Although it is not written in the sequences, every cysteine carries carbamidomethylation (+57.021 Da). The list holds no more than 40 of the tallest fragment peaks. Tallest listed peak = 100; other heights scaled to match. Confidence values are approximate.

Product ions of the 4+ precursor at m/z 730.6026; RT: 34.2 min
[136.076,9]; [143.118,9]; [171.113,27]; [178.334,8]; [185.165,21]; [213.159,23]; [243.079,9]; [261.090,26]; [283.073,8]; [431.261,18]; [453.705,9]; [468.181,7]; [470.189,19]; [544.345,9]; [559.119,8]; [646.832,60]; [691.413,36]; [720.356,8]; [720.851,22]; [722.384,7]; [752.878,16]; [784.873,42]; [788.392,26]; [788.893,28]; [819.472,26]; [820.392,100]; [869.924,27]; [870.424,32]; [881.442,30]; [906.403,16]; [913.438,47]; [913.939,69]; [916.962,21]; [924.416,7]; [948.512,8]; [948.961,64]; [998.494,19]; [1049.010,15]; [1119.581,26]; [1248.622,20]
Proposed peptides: {"VALSECYTVASVAEM(ox)PQNYRPHPQR": "90%"}
Theoretical neutral mass: 2918.3803 Da; Error: +0.3 ppm; Share of listed intensity explained: 68%; Source protein: E3 ubiquitin/ISG15 ligase TRIM25 (TRIM25, Q14258); Species: Homo sapiens; Observed mass: 2918.381 Da; Residues the ladder does not order: V1-A2, L3-Y7, P16-R25
Fragment matches: 820.392 y13++ | 913.939 y15++ iso1 | 948.961 y16++ | 646.832 y10++ | 913.438 y15++ | 784.873 y12++ | 870.424 y14++ iso1 | 881.442 y15-CH4SO++ | 788.893 y13-CH4SO++ iso1 | 171.113 b2 | 869.924 y14++ | 788.392 y13-CH4SO++ | 916.962 y16-CH4SO++ | 998.494 y17++ | 906.403 b8-H2O | 752.878 y12-CH4SO++ | 1049.010 y18++ | 143.118 a2 | 136.076 immonium Y | 720.356 y11++ | 924.416 b8

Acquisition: The sample under study is from Homo sapiens. The sample: strain: humanized TK-NOG mouse; material: liver tissue lysate; treatment: no RNA control pull-down; extract: biotin-RNA pull-down eluate. The digestion used trypsin. Instrument used: Orbitrap Fusion Lumos. Fragmentation used: HCD.